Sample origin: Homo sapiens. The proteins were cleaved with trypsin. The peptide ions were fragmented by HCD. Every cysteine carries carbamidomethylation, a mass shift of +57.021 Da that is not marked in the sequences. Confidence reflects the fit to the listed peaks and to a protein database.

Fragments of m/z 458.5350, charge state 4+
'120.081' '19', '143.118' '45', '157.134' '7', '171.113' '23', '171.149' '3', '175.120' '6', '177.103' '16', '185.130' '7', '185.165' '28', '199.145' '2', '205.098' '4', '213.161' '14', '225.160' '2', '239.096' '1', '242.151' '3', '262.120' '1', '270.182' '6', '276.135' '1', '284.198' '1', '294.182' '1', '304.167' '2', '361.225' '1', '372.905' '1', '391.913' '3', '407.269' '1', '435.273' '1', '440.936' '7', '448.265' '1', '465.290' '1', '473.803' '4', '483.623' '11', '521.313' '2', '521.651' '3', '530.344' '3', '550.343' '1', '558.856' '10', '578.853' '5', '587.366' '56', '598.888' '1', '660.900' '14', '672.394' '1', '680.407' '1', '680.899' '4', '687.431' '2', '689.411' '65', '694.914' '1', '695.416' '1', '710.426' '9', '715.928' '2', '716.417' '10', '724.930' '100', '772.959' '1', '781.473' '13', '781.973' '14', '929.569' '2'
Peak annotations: 120.081 F immonium; 143.118 a2+; 157.134 internal LA-CO; 171.113 b2+; 171.149 internal VV-CO; 175.120 y1+; 177.103 internal GF-CO; 185.130 internal LA; 185.165 internal VL-CO; 199.145 internal VV; 205.098 internal GF; 213.161 internal VL; 242.151 internal LAG; 262.120 internal GFG; 270.182 b3+; 276.135 internal AGF; 284.198 internal VLA; 372.905 y9+++; 391.913 y10+++; 435.273 y3+; 440.936 y11+++; 465.290 y7-NH3++; 473.803 y7++; 483.623 y13+++; 521.313 y14+++; 521.651 y14+++ isotope; 530.344 y8++; 550.343 y9-NH3++; 558.856 y9++; 578.853 y10-NH3++; 587.366 y10++; 660.900 y11++; 680.899 y12-NH3++; 687.431 y5-NH3+; 689.411 y12++; 716.417 y13-NH3++; 724.930 y13++; 772.959 y14-NH3++; 781.473 y14++; 781.973 y14++ isotope; 929.569 y7-NH3+
Likeliest peptide: AVVLAGFGGLNKLRLFR
Posterior probability: 99%
Mods: none
Mass error: +6.4 ppm
Intensity explained: 95%
Cleavages seen: 11 of 16
Protein: Synaptic vesicle membrane protein VAT-1 homolog-like (VAT1L, Q9HCJ6)
Protein positions: 44-60